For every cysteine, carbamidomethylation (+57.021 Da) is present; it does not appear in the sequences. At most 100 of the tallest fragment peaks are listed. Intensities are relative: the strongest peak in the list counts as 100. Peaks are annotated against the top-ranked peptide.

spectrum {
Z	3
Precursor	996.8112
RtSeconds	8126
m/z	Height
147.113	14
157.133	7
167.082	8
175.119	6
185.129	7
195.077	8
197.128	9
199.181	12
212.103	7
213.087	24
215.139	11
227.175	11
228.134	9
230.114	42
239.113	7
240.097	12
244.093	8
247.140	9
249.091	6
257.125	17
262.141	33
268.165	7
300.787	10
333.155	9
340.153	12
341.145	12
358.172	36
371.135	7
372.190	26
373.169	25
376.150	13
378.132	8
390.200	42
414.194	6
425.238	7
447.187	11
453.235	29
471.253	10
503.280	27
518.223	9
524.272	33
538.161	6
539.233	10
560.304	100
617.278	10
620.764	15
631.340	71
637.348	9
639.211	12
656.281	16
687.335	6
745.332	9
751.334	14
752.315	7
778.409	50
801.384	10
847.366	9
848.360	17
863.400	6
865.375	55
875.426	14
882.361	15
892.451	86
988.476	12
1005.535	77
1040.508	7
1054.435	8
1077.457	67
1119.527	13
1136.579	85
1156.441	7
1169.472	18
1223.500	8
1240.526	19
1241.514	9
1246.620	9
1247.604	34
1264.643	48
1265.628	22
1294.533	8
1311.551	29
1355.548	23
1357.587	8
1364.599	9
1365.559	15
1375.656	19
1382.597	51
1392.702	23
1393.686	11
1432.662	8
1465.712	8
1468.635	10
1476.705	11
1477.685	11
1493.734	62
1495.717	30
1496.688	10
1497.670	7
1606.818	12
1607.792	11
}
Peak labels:
| m/z | ion |
|---|---|
| 147.113 | y1+ +K |
| 262.141 | y2+ +D |
| 390.200 | y3+ +Q |
| 503.280 | y4+ +L |
| 560.304 | y5+ +G |
| 631.340 | y6+ +A |
| 778.409 | y7+ +F |
| 892.451 | y8+ +N |
| 1005.535 | y9+ +L |
| 1136.579 | y10+ +M |
| 1264.643 | y11+ +Q |
| 1392.702 | y12+ +Q |
| 1493.734 | y13+ +T |
| 1606.818 | y14+ +I |
| 1119.527 | y20++ |
| 227.175 | b2+ +LL |
| 751.334 | b6+ |
| 865.375 | b7+ +N |
| 1077.457 | b9+ +PD |
| 1240.526 | b10+ +Y |
| 1311.551 | b11+ +A |
| 1382.597 | b12+ +A |
| 372.190 | y3-H2O+ |
| 373.169 | y3-NH3+ |
| 875.426 | y8-NH3+ |
| 1246.620 | y11-H2O+ |
| 1247.604 | y11-NH3+ |
| 1375.656 | y12-NH3+ |
| 1476.705 | y13-NH3+ |
| 687.335 | b6-CH4SO+ |
| 801.384 | b7-CH4SO+ |
| 847.366 | b7-H2O+ |
| 848.360 | b7-NH3+ |
| 1223.500 | b10-NH3+ |
| 1294.533 | b11-NH3+ |
| 1364.599 | b12-H2O+ |
| 1365.559 | b12-NH3+ |
| 1477.685 | b13-H2O+ |
| 199.181 | a2+ |
| 157.133 | internal AI-CO |
| 185.129 | internal AI |
| 197.128 | internal LT-H2O |
| 212.103 | internal NP |
| 213.087 | internal PD |
| 215.139 | internal LT |
| 228.134 | internal LN |
| 230.114 | internal TQ |
| 244.093 | internal QD |
| 249.091 | internal TM[+15.9949] |
| 257.125 | internal QQ |
| 333.155 | internal NFA |
| 358.172 | internal TQQ |
| 376.150 | internal PDY |
| 378.132 | internal TM[+15.9949]E |
| 447.187 | internal PDYA |
| 471.253 | internal ITQQ |
| 518.223 | internal PDYAA |
| 538.161 | internal M[+15.9949]EM[+15.9949]N |
Leading candidate: LLTM[+15.9949]EM[+15.9949]NPDYAAITQQMLNFAGLQDK - 0.99
Modified residues: oxidation on M4 and oxidation on M6 | Formula: C129H206N32O43S3 | Precursor mass error: +1.3 ppm | Intensity explained: 75% | Protein: Catechol O-methyltransferase (Comt, P22734) | Precursor neutral mass: 2987.412 Da

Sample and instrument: Sample: Rattus norvegicus. Sample details: strain: Sprague-Dawley; material: liver; treatment: none (standard diet alone); dose: 0 mg/kg body weight; medium: standard diet; time: 12 weeks. Digestion was done with trypsin. The instrument was Q Exactive, and the fragmentation method was HCD.